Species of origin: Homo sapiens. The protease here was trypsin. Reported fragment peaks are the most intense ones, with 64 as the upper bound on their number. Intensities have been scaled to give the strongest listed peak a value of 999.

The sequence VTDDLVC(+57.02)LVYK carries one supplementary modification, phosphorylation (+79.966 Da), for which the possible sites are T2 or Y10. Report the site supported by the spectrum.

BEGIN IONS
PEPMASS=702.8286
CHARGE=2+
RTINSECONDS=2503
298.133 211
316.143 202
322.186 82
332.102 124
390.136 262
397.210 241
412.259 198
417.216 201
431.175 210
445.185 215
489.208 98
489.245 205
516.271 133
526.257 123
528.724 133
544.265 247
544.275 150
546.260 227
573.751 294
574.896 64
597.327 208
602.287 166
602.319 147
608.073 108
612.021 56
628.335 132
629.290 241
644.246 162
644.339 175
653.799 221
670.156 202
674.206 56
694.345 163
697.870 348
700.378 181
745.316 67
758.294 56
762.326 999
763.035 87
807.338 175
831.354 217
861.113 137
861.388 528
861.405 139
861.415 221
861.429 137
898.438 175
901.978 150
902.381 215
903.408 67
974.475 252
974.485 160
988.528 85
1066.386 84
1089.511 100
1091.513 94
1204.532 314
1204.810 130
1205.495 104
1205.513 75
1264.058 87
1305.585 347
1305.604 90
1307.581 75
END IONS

The modification is on Y10: VTDDLVC(+57.02)LVY(+79.97)K. The signal assigned to y5 at 762.326, y6 at 861.388 and y9 at 1204.532 is compatible with Y10 and not with T2.

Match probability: 99%
Fragment annotation:
y2: 390.136
y3: 489.208
y4: 602.287
y5: 762.326
y6: 861.388
y7: 974.475
y8: 1089.511
y9: 1204.532
y10: 1305.585
b4: 431.175
b5: 544.265
b5-H2O: 526.257
b8-H2O: 898.438